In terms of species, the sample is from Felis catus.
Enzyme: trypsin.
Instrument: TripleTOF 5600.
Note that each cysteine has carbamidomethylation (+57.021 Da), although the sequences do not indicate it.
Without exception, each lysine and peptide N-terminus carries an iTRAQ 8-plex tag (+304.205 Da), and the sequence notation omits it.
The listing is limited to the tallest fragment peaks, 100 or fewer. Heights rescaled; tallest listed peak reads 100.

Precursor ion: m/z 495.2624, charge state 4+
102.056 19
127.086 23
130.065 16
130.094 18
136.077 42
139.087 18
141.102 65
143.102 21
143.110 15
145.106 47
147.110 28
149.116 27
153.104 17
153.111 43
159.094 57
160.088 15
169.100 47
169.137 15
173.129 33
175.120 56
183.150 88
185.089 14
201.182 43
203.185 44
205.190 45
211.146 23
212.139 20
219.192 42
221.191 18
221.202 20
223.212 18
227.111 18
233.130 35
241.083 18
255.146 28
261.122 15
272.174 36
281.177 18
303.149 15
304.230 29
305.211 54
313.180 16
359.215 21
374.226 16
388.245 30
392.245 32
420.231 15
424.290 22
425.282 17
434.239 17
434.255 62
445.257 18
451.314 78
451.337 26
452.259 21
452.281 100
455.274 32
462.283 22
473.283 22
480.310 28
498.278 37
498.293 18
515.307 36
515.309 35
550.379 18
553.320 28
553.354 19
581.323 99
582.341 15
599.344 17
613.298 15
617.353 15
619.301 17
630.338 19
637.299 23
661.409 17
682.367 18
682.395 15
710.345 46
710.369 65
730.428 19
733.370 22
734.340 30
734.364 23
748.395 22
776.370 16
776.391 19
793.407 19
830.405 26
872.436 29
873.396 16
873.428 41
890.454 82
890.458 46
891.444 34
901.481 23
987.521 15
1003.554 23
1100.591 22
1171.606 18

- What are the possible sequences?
  FEEPAPLPYDSRPR (confidence 99%)

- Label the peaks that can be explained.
  y_1: 175.120
y_2: 272.174
y_4: 515.307
y_5: 630.338
y_6: 793.407
y_7: 890.454
y_8: 1003.554
y_9: 1100.591
b_1: 452.281
b_2: 581.323
b_3: 710.369
y_2-NH3: 255.146
y_4-NH3: 498.278
y_5-NH3: 613.298
y_6-NH3: 776.370
y_7-H2O: 872.436
y_7-NH3: 873.428
a_1: 424.290
a_3: 682.367
immonium E: 102.056
immonium Y: 136.077